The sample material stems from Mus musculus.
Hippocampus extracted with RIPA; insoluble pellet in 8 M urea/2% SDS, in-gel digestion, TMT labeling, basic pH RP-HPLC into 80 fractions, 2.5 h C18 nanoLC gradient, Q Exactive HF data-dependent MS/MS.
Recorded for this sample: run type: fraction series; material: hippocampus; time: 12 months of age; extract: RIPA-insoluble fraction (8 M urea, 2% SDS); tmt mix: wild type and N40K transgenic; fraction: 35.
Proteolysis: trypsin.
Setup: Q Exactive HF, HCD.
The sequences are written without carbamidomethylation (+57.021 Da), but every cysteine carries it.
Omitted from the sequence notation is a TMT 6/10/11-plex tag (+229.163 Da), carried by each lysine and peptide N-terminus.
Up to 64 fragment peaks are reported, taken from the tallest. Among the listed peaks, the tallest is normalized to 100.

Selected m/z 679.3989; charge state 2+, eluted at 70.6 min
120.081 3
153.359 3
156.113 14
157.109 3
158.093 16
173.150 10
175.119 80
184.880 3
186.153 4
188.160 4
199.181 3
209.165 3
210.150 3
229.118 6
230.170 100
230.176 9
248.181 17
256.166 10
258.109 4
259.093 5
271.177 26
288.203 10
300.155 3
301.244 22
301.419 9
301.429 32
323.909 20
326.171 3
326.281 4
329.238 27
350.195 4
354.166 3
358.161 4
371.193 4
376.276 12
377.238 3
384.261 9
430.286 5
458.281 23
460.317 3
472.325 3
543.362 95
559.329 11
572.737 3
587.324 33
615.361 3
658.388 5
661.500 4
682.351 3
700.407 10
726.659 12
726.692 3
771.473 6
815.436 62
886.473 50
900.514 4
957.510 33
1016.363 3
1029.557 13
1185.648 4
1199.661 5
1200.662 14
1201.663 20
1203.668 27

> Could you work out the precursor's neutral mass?
Subtract 1.00728 from the m/z and multiply the result by 2: 1356.783 Da.

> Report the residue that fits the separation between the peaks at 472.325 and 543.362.
The match is alanine (A): gap 71.037, residue mass 71.037.

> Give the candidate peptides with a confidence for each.
VEEIDAAILR, probability 99%

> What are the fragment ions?
230.17 (cleaved tag), 543.36 (y5), 175.12 (y1), 815.44 (b5), 886.47 (b6), 587.32 (b3), 957.51 (b7), 329.24 (b1), 271.18 (y2-NH3), 458.28 (b2), 301.24 (a1), 158.09 (y1-NH3), 1029.56 (y9), 559.33 (a3), 700.41 (b4), 288.20 (y2), 256.17 (internal AAI), 384.26 (y3-NH3), 771.47 (y7), 229.12 (internal ID), 658.39 (y6), 259.09 (internal EE), 430.29 (a2), 900.51 (y8), 358.16 (internal EID), 258.11 (internal DAA), 371.19 (internal IDAA), 472.33 (y4), 377.24 (y7-H2O^2), 157.11 (y1-H2O), 300.16 (internal IDA)